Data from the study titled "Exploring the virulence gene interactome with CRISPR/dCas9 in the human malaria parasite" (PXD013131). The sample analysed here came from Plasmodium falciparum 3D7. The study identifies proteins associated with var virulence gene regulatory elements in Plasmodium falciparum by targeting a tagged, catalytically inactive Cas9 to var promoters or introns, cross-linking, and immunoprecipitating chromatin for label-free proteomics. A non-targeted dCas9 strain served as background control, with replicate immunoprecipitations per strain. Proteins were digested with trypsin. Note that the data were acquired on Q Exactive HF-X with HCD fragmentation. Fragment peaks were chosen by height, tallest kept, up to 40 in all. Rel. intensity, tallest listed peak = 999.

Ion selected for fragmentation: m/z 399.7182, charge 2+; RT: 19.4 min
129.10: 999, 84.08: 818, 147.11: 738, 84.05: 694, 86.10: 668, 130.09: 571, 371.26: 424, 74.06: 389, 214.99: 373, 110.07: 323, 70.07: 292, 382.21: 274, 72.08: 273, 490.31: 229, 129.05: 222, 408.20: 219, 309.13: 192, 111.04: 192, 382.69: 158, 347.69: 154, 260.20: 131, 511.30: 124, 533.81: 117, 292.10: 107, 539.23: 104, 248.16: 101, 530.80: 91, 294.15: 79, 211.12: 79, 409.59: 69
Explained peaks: 147.11 y_1, 260.20 y_2, 490.31 y_4, 309.13 b_3, 408.20 b_4, 539.23 b_5, 129.10 y_1-H2O, 130.09 y_1-NH3, 292.10 b_3-NH3, 294.15 int(GHV), 72.08 imm V, 84.08 imm K-NH3, 86.10 imm L/I, 110.07 imm H
Candidates:
1. NGHVMLK | probable, 95%
Elemental formula: C34H59N11O9S
Precursor mass error: +0.1 ppm
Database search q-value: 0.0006
From protein: Eukaryotic translation initiation factor 5A (PF3D7_1204300, Q8I603)
Precursor neutral mass: 797.422 Da
Stretches of unproven order: N1-H3